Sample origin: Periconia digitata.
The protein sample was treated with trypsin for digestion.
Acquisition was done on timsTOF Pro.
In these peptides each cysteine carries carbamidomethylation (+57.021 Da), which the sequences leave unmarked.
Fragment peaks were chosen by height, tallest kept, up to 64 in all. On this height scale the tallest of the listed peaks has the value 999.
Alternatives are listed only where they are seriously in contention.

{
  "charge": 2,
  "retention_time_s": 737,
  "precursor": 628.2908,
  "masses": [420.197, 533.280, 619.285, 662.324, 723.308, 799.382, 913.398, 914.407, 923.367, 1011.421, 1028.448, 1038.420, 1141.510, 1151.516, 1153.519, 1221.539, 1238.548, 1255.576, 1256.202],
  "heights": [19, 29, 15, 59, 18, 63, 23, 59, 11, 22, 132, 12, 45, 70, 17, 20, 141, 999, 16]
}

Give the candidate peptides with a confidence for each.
{"NLNDHELMNR": "99%"}

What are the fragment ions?
| m/z | ion |
|---|---|
| 420.197 | y3 |
| 533.280 | y4 |
| 619.285 | prec-H2O^2 |
| 662.324 | y5 |
| 799.382 | y6 |
| 914.407 | y7 |
| 1011.421 | y8-NH3 |
| 1028.448 | y8 |
| 1255.576 | prec |

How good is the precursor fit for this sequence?
Compared with the calculated m/z (628.2960), the error amounts to -8.3 ppm.

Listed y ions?
y3, y4, y5, y6, y7 and y8.

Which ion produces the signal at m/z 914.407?
The annotation at m/z 914.407 is y7, which stands for the last 7 residues (DHELMNR), charge 1+.